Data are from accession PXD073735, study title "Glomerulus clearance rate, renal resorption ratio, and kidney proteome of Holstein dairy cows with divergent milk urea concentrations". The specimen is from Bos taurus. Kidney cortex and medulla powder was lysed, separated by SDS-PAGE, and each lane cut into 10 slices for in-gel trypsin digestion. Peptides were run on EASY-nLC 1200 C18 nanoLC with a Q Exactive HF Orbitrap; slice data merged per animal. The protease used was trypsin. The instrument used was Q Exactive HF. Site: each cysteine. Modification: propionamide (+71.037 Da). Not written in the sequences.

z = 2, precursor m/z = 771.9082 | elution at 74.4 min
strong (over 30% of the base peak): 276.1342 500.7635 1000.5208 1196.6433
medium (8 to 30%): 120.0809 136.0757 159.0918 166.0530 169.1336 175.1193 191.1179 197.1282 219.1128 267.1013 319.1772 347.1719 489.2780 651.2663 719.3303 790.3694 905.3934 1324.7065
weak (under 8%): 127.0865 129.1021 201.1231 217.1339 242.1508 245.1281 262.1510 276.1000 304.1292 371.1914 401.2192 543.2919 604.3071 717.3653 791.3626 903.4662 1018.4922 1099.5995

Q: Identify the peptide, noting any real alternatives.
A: AFGAPVPSVQWLDR
Confidence: 99%

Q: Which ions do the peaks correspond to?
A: [(120.0809, "imm(F)"), (159.0918, "imm(W)"), (169.1336, "int. PV-CO"), (175.1193, "y1"), (191.1179, "a2"), (197.1282, "int. PV"), (219.1128, "b2"), (276.1342, "b3"), (319.1772, "a4"), (347.1719, "b4"), (500.7635, "y8 2+"), (543.2919, "b6"), (717.3653, "y5"), (903.4662, "y7"), (1000.5208, "y8"), (1099.5995, "y9"), (1196.6433, "y10"), (1324.7065, "y12")]
Likely also present: VWTSGQVEEYDLDADDINSR, 3+, precursor 771.35. Ions: y2 262.1510, y4 489.2780, y5 604.3071, y6 719.3303, y7 790.3694, y8 905.3934